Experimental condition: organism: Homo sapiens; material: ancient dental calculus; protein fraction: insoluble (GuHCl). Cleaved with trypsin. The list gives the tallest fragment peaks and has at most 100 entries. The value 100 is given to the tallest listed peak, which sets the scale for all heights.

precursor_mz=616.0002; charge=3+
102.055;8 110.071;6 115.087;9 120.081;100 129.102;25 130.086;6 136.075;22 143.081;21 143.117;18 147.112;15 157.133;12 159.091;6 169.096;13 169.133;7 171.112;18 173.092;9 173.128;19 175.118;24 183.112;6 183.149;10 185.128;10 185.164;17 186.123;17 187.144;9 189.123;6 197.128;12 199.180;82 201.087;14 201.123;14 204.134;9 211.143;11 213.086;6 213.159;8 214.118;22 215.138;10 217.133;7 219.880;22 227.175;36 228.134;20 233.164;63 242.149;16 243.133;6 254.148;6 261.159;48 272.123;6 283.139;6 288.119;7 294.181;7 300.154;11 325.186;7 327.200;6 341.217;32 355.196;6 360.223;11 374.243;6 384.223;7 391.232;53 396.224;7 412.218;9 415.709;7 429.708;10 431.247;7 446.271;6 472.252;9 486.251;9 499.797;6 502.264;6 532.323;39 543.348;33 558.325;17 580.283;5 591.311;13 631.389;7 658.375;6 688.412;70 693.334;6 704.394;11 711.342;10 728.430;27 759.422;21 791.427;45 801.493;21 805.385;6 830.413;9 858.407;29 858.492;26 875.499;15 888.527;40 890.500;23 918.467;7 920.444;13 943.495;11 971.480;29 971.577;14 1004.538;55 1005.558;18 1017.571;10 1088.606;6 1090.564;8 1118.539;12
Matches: {"PDRPTGSFLFLGPTGVGK": "98%"}
Formula: C85H132N22O24; Calculated monoisotopic mass: 1844.9785 Da; Share of listed intensity explained: 19%
Fragment ions: 147.112 -> y1; 204.134 -> y2; 360.223 -> y4; 558.325 -> y6; 728.430 -> y8; 875.499 -> y9; 213.086 -> b2; 711.342 -> b7; 858.407 -> b8; 429.708 -> b8^2+; 486.251 -> b9^2+; 129.102 -> y1-H2O; 130.086 -> y1-NH3; 186.123 -> y2-H2O; 693.334 -> b7-H2O; 830.413 -> a8; 120.081 -> imm F